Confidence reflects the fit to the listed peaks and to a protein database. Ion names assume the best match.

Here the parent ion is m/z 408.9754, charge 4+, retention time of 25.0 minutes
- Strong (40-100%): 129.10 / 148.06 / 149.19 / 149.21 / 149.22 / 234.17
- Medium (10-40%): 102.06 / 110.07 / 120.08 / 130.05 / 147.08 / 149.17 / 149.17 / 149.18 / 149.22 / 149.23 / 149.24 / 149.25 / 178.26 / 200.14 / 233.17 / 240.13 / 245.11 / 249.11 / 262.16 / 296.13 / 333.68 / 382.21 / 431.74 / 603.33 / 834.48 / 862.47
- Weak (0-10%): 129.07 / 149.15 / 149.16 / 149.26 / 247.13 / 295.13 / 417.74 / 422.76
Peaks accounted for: 148.06 (y1 +E), 247.13 (y2 +V), 603.33 (y5 +DKI), 422.76 (y7++ +LK), 130.05 (y1-H2O), 147.08 (a2), 102.06 (immonium E)
Matches:
- SSGNISKDLKDKIVE - 90%
Mods: none
Explained intensity: 18%
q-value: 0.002
Source protein: E3 ubiquitin-protein ligase RBBP6 (RBBP6, Q7Z6E9)
Residues: 1657-1671
Taxon: Homo sapiens
Neutral mass: 1631.872 Da
Residues the ladder does not order: S1-D8, L9-K10, D11-I13

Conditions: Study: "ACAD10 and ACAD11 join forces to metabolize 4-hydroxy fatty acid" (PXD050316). Sample origin: Homo sapiens. The study examines how ACAD10 and ACAD11 metabolize 4-hydroxy fatty acids and how ACAD10 is internally cleaved during maturation. This dataset contains proteomic analysis of HA-tagged ACAD10 pulled down from HepG2 cells, used to map the internal cleavage site of ACAD10 by searching with trypsin or GluC (semi-specific) digestion settings. The digesting enzyme was Glu-C. Data were collected with HCD fragmentation on Orbitrap Fusion Lumos.